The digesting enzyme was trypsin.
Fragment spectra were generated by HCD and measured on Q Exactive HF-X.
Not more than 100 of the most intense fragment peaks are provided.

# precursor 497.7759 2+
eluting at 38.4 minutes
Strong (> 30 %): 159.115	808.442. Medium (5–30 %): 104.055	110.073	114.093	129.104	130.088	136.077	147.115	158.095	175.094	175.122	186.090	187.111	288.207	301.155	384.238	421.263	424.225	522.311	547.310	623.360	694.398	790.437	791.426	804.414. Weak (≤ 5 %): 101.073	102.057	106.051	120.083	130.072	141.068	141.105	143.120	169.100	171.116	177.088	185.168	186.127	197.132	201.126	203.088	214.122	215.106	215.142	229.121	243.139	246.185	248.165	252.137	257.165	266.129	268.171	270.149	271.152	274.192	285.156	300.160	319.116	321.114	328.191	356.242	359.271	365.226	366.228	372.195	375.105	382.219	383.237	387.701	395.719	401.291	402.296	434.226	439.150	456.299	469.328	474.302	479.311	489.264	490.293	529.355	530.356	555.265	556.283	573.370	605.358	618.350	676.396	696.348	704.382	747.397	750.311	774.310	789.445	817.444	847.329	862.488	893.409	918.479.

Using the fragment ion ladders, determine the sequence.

The precursor, m/z 497.7759 with charge state 2+, has neutral mass 993.537 Da.

y series, read from the C-terminus, starting from water plus a proton (19.018):
y1 175.122: +156.104 = R
y2 274.192: +99.070 = V
y3 421.263: +147.071 = F
y4 522.311: +101.048 = T
y5 623.360: +101.049 = T
y6 694.398: +71.038 = A
y7 808.442: +114.044 = N
Intact peptide (MH+) less the final y ion: 186.10 = perhaps S + V (order unknown)

From the N-terminus, the b series, with one proton (1.007) as its origin:
b2 187.111: +186.104 = perhaps S + V (order unknown)
b3 301.155: +114.044 = N
b4 372.195: +71.040 = A

Together the steps give [186.104 Da]NATTFVR, with each open stretch written as its mass.

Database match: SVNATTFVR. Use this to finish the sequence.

186.104: SV, 186.100 by calculation
The whole peptide comes to 993.524 Da, against 993.537 measured.

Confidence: confident, 99%
Explained peaks:
F immonium: 120.083
y1-NH3+: 158.095
a2+: 159.115
b2-H2O+: 169.100
y1+: 175.122
int(NA): 186.090
int(VN-CO): 186.127
b2+: 187.111
int(VN): 214.122
y2-NH3+: 257.165
y2+: 274.192
b3+: 301.155
b4+: 372.195
y7-H2O++: 395.719
y3+: 421.263
precursor-NH3++: 489.264
y4+: 522.311
b6-H2O+: 556.283
y5+: 623.360
y6+: 694.398
y7-H2O+: 790.437
y7+: 808.442